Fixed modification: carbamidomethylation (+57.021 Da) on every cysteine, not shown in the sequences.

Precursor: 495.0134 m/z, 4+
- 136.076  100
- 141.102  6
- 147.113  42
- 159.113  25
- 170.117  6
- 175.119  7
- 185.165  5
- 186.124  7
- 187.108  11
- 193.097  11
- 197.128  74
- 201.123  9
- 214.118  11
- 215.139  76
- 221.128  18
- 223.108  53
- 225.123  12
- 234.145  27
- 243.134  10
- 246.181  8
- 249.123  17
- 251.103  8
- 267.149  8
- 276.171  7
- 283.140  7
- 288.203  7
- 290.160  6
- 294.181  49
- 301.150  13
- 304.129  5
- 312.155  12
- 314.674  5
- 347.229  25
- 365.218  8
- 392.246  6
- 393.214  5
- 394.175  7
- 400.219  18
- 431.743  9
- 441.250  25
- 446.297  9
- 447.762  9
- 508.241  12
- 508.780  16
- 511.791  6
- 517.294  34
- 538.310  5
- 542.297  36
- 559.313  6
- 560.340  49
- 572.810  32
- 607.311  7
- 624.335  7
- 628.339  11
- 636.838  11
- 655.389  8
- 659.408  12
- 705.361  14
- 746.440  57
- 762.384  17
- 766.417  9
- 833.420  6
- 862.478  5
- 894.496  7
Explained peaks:
  147.113 y1
  294.181 y2
  441.250 y3
  221.128 y3++
  542.297 y4
  705.361 y5
  762.384 y6
  833.420 y7
  251.103 b2
  508.241 b4
  607.311 b5
  862.478 b7
  431.743 b7++
  508.780 b9++
  572.810 b10++
  636.838 b12++
  276.171 y2-H2O
  223.108 a2
  249.123 int TF
  283.140 int PGQ
  136.076 imm Y
Top candidate: SYKEVVRPGQAGYTFFK
Confidence in the match: 99%
Competing matches: none close
Modifications: none | Elemental formula: C93H137N23O25 | Theoretical neutral mass: 1976.0156 Da | Error: +4.5 ppm | From protein: Chorismate synthase (aroC, A3DDD8) | Residues: 115-131 | Species: Acetivibrio thermocellus | Observed mass: 1976.024 Da | Order not shown by the fragments: S1-Y2, K3-E4, V6-R7, P8-G9

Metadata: Recorded for this sample: organism: SEM1b microbial consortium (Ruminiclostridium thermocellum, Coprothermobacter proteolyticus, Methanothermobacter thermautotrophicus and others); material: cells from culture; medium: spruce cellulose medium; time: 23 h. Protease for the digest: trypsin. These are HCD spectra acquired on Q Exactive.